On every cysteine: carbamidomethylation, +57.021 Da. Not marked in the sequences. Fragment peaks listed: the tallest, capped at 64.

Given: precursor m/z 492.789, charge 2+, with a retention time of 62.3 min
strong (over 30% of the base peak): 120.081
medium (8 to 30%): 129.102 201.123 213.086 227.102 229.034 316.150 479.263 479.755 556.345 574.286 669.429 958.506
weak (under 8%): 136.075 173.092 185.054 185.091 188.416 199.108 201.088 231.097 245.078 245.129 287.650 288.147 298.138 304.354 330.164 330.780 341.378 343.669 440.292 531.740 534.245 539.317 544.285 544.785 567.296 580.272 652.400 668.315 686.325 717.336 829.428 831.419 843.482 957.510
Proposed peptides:
* KSLNLLPEA (90%)
Share of listed intensity explained: 17%
Cleavages seen: 2 of 8
Protein match: Amyloid-beta A4 precursor protein-binding family A member 2 (APBA2, Q99767)
Location: 282-290
Taxon: Homo sapiens
Order not shown by the fragments: K1-L5, P7-A9
Assignments:
199.108 b2-NH3
201.088 y2-H2O
298.138 y3-H2O
316.150 y3
539.317 b5-NH3
556.345 b5
652.400 b6-NH3
669.429 b6

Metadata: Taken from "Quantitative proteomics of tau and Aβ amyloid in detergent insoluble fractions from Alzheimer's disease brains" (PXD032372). Sample species: Homo sapiens. The sample: material: frontal cortex; clinical group: Alzheimer's disease. The digesting enzyme was Lys-N. Instrument and fragmentation method: Orbitrap Eclipse, HCD.